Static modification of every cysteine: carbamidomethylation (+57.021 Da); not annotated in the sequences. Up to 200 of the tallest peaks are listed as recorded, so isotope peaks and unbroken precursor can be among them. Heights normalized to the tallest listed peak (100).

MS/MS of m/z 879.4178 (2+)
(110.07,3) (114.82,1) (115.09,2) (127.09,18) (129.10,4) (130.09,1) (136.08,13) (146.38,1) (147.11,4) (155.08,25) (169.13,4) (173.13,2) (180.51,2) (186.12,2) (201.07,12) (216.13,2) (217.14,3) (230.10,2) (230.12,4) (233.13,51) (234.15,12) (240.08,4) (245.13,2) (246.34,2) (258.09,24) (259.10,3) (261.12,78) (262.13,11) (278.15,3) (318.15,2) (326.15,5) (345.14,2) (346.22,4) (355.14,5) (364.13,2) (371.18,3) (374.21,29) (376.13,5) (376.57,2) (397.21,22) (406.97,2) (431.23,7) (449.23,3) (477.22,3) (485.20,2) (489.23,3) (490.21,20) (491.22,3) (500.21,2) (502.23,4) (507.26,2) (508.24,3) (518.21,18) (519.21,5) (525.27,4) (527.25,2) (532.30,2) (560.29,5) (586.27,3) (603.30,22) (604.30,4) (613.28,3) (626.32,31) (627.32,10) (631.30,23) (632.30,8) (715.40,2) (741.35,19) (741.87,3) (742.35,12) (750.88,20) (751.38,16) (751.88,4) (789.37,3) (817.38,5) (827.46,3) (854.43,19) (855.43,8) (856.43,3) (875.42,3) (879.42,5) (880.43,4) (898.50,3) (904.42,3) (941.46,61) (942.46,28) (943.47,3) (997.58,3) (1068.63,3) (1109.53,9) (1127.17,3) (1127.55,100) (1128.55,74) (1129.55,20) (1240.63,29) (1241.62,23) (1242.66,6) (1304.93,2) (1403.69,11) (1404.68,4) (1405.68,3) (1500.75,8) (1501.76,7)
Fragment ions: y9 at 1127.55 | int(PY) at 261.12 | y9 isotope at 1128.55 | y8 at 941.46 | int(PY-CO) at 233.13 | y5 at 626.32 | y10 at 1240.63 | int(PYI) at 374.21 | y8 isotope at 942.46 | b2 at 258.09 | y10 isotope at 1241.62 | b5 at 631.30 | y3 at 397.21 | a5 at 603.30 | a4 at 490.21 | y12++ at 750.88 | y9 2nd isotope at 1129.55 | y7 at 854.43 | y6 at 741.35 | b4 at 518.21 | y12++ isotope at 751.38 | Imm-Y at 136.08 | y6 isotope at 742.35 | y2 at 234.15 | y11 at 1403.69 | int(PY) isotope at 262.13 | y5 isotope at 627.32 | y9-H2O at 1109.53 | y12 at 1500.75 | b5 isotope at 632.30 | y7 isotope at 855.43 | y12 isotope at 1501.76 | int(PYIW) at 560.29 | b6 at 817.38 | b3 at 355.14 | b4 isotope at 519.21 | p++ at 879.42 | y12++ 2nd isotope at 751.88 | y1-H2O at 129.10 | y4 at 525.27 | y1 at 147.11 | int(TQ) at 230.12 | b2-H2O at 240.08 | int(WSLD) at 502.23 | a5 isotope at 604.30 | b7 at 904.42 | y4-NH3 at 508.24 | y8 2nd isotope at 943.47 | b2 isotope at 259.10 | y12-H2O++ at 741.87 | b5-H2O at 613.28 | a4 isotope at 491.22 | b4-H2O at 500.21 | int(DTQ) at 345.14 | y4-H2O at 507.26 | a2 at 230.10 | y2-H2O at 216.13 | y1-NH3 at 130.09
Candidate peptides: {"PCPYIWSLDTQYSK": "99%"}
Formula: C81H116N18O24S | Calculated monoisotopic mass: 1756.8131 Da | Precursor error: +4.5 ppm | Cleavages seen: 12 of 13 | Protein's organism: Homo sapiens | Order not shown by the fragments: P1-C2

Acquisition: The analysed material came from Homo sapiens. Fragmentation = HCD.